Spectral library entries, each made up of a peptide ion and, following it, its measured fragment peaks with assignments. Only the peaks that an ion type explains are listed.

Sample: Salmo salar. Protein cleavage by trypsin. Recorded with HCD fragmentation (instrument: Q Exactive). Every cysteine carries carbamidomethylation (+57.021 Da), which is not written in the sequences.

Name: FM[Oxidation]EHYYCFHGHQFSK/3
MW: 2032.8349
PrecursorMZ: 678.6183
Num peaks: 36
110.07 97 imm(H)
120.08 100 imm(F)
129.10 53 y1-H2O
130.09 28 y1-NH3
133.04 8 imm(C(cam))
136.08 19 imm(Y)
147.11 31 y1
195.09 12 internal HG
216.13 13 y2-H2O
231.11 26 b2-CH4SO
234.14 42 y2
249.10 16 internal EH-H2O
267.11 22 internal EH
295.11 15 b2
301.13 14 internal HY
323.15 15 internal GHQ
360.16 8 b3-CH4SO
381.21 13 y3
420.71 11 y7++
430.17 10 internal EHY
492.25 8 y4-NH3
509.27 8 y4
537.57 8 y12+++
537.90 11 y12+++ 13C
561.21 7 b4
646.33 9 y5
655.79 10 y10++
657.29 16 parent-CH4SO+++
703.35 26 y6
724.28 7 b5
737.32 14 y11++
805.85 10 y12++
827.33 8 b12++
840.41 11 y7
870.37 7 y13++
1310.56 7 y10
How sure: 99%

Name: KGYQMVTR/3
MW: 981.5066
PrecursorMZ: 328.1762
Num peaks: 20
104.05 53 imm(M)
136.08 18 imm(Y)
158.09 11 y1-NH3
173.13 5 internal VT-CO
175.12 54 y1
186.12 6 b2
193.10 14 internal GY-CO
201.12 4 internal VT
221.09 6 internal GY
259.14 19 y2-NH3
276.17 100 y2
292.13 5 internal YQ
349.19 11 b3
357.22 6 y3-H2O
375.23 80 y3
460.22 18 b4-NH3
477.24 9 b4
506.28 24 y4
591.26 8 b5-NH3
608.28 5 b5
How sure: 99%